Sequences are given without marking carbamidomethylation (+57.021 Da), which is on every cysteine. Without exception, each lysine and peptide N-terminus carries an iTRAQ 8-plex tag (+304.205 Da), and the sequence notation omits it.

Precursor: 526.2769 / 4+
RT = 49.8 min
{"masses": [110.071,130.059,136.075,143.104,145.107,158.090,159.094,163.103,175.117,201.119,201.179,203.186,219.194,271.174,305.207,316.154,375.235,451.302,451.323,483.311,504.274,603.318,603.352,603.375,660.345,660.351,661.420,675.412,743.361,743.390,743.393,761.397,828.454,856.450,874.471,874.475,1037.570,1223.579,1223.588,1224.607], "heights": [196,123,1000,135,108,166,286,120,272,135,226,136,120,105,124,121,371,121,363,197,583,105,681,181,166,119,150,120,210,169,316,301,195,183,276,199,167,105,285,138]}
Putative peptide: HSMTLYADYIVESLR
Probability correct: 0.99
Mods: only the fixed ones; Mass error: -1.7 ppm; Share of listed intensity explained: 52%; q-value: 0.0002; Measured neutral mass: 2101.078 Da; Order not fixed by the main ion series: H1-M3, Y6-D8, Y9-I10, S13-L14
Fragment ions:
110.07  imm(H)
136.08  imm(Y)
158.09  y1-NH3
175.12  y1
271.17  y2-NH3
375.24  y3
504.27  y4
603.35  y5
660.35  b3
743.39  b4-H2O
761.40  b4
856.45  b5-H2O
874.48  b5
1223.59  b8

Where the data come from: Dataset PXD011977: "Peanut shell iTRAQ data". The specimen is from Arachis hypogaea. Sample details: run type: fraction series; material: shell; extract: high-pH reversed-phase peptide fraction; itraq channels: mixed treatment conditions. Proteolysis: trypsin. Tandem mass spectra were obtained on TripleTOF 5600.